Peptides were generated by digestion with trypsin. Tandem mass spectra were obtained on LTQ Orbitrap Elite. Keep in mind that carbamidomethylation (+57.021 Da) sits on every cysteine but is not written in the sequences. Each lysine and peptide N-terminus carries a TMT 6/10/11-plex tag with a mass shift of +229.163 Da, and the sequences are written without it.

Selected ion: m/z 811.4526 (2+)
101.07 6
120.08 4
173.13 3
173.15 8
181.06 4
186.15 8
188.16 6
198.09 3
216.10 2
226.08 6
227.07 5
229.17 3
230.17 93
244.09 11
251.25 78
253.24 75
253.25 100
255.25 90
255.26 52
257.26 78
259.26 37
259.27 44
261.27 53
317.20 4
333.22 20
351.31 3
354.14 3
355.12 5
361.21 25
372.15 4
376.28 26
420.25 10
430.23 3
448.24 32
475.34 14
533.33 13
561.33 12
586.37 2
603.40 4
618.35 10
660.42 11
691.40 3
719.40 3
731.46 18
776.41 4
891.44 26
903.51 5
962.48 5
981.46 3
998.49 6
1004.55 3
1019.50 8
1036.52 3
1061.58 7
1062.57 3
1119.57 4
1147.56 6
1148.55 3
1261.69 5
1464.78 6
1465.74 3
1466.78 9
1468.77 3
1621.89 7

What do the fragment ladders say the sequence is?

The precursor has m/z 811.4526 and charge 2+, which gives a neutral mass of 1620.891 Da.

y series (read from the C-terminus; start 19.018, water plus a proton):
y1 376.28: +357.26 = K(+229.16)
y2 475.34: +99.06 = V
y3 603.40: +128.06 = Q
y4 660.42: +57.02 = G
y5 731.46: +71.04 = A
y7 903.51: +172.05 = a gap that fits D + G (order open)
y8 1004.55: +101.04 = T
y9 1061.58: +57.03 = G
y11 1261.69: +200.11 = a gap that fits L/I + S, or T + V (order open)
The last y ion falls 360.21 short of MH+, which corresponds to M with the terminal +229.16

b series, N-terminal residue first, counted from a proton (1.007):
b1 361.21: +360.20 = M with the terminal +229.16
b2 448.24: +87.03 = S
b3 561.33: +113.09 = L/I
b4 618.35: +57.02 = G
b5 719.40: +101.05 = T
b6 776.41: +57.01 = G
b7 891.44: +115.03 = D
b8 962.48: +71.04 = A
b9 1019.50: +57.02 = G
b10 1147.56: +128.06 = Q
Beyond the last b ion, up to the whole peptide (MH+, less water): 456.33 = a gap that fits K(+229.16) + V (order open)

Answer: the peptide is MSIGTGDAGQVK, with calculated mass 1620.891 Da. The ladders do not distinguish L from I.

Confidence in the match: 99%
Peaks accounted for: 230.17 is cleaved tag, 448.24 is b(2), 376.28 is y(1), 891.44 is b(7), 361.21 is b(1), 333.22 is a(1), 731.46 is y(5), 475.34 is y(2), 533.33 is a(3), 561.33 is b(3), 660.42 is y(4), 244.09 is internal GDA, 618.35 is b(4), 420.25 is a(2), 1019.50 is b(9), 1621.89 is precursor, 1061.58 is y(9), 101.07 is imm(Q), 1147.56 is b(10), 903.51 is y(7), 962.48 is b(8), 1261.69 is y(11), 603.40 is y(3), 372.15 is internal DAGQ, 1119.57 is a(10), 776.41 is b(6), 198.09 is internal GTG-H2O, 719.40 is b(5), 430.23 is b(2)-H2O, 691.40 is a(5), 1004.55 is y(8), 216.10 is internal GTG, 586.37 is y(3)-NH3